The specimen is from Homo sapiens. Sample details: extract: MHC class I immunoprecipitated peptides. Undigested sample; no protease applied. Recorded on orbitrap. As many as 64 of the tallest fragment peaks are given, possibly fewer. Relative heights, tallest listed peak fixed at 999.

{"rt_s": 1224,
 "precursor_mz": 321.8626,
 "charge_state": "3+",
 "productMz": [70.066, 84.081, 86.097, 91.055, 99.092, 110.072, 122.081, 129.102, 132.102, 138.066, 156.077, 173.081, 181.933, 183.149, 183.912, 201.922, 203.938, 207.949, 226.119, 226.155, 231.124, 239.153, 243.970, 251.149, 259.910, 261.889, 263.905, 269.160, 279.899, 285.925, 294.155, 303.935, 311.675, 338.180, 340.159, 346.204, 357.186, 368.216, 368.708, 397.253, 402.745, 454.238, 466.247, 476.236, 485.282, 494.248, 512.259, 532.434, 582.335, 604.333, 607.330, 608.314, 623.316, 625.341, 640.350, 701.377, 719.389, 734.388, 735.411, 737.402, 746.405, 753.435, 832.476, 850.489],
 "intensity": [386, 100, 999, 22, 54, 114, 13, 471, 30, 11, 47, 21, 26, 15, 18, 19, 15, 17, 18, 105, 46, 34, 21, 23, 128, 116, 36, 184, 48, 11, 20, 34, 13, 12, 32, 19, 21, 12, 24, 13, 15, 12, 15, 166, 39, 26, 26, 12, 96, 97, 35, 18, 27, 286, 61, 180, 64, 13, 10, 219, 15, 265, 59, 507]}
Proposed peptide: LPKGGNKHL
Confidence in the match: very strong
Also possible: none found
Modified residues: none
Formula: C43H74N14O11
Monoisotopic mass: 962.5661 Da
Share of listed intensity explained: 58%
Bonds covered: 6 of 8
From protein: Rotatin (RTTN, Q86VV8)
Measured neutral mass: 962.566 Da
Order not fixed by the main ion series: G4-N6
Assigned peaks: P immonium at 70.066; K-NH3 immonium at 84.081; L/I immonium at 86.097; H immonium at 110.072; y1 at 132.102; a2 at 183.149; PK internal at 226.155; y2-H2O at 251.149; y2 at 269.160; KGGN internal at 357.186; y7-NH3++ at 368.708; y3 at 397.253; PKGGN internal at 454.238; PKGGNK internal at 582.335; y6-NH3 at 608.314; y6 at 625.341; y7 at 753.435; b8 at 832.476; y8 at 850.489